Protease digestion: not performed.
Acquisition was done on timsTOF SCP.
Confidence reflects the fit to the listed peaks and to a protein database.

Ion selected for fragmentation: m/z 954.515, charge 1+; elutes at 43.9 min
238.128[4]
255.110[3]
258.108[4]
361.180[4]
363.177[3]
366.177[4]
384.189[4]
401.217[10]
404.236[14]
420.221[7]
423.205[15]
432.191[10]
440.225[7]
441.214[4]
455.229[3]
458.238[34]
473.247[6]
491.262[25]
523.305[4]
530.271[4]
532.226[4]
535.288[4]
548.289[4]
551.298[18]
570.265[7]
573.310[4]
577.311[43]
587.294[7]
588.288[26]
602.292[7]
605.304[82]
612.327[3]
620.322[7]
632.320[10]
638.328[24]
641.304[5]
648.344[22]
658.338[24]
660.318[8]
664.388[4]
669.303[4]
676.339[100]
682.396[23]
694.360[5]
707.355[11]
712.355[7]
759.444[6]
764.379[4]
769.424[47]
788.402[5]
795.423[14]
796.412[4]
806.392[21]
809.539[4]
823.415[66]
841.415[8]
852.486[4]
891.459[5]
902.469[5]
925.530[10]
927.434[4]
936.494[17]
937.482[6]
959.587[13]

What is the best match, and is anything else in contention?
{"GQSKGFAFI": 0.99}

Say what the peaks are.
682.396 is y6; 769.424 is y7; 401.217 is b4; 458.238 is b5; 605.304 is b6; 676.339 is b7; 823.415 is b8; 384.189 is b4-NH3; 440.225 is b5-H2O; 441.214 is b5-NH3; 587.294 is b6-H2O; 588.288 is b6-NH3; 658.338 is b7-H2O; 806.392 is b8-NH3; 577.311 is a6; 648.344 is a7; 795.423 is a8; 936.494 is precursor-H2O; 937.482 is precursor-NH3; 366.177 is int(FAF); 404.236 is int(KGFA); 420.221 is int(SKGF); 423.205 is int(GFAF)

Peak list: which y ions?
y6 and y7.